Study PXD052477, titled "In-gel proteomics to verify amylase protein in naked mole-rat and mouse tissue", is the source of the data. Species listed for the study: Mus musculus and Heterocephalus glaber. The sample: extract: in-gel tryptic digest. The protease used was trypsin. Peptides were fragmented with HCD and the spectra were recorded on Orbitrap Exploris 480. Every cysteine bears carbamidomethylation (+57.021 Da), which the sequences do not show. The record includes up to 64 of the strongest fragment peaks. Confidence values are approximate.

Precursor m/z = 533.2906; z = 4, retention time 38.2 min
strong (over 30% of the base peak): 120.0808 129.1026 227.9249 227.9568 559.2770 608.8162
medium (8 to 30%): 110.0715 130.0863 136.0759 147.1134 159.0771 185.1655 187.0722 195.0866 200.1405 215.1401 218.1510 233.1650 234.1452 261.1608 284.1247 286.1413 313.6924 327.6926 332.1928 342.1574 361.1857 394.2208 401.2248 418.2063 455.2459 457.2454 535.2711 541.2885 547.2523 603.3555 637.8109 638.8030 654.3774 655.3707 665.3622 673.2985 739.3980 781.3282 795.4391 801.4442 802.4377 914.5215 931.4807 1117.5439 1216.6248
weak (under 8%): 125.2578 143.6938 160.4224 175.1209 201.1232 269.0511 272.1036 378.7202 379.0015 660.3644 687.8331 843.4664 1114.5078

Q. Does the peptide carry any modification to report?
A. The answer is no.

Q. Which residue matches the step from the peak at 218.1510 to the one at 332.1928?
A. The match is asparagine (N): gap 114.0418, residue mass 114.0429.

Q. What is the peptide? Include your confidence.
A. AKGHFLFIVGEEDKNINAK
Confidence: firm

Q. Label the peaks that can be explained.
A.
mz,ion
120.08,b3-H2O++
129.10,y1-H2O
559.28,y10++
608.82,y11++
1117.54,y10
233.17,int(FL-CO)
801.44,b7
802.44,y7
147.11,y1
394.22,b4
401.22,b7++
654.38,b6
261.16,int(FL)
541.29,b5
187.07,int(GE)
1216.62,y11
218.15,y2
195.09,int(GH)
795.44,y14++
159.08,int(GE-CO)
286.14,int(VGE)
342.16,int(GHF)
457.25,y8-H2O++
200.14,b2
931.48,y8
665.36,y12++
110.07,imm H
327.69,b6++
332.19,y3
130.09,y1-NH3
914.52,b8
201.12,y2-NH3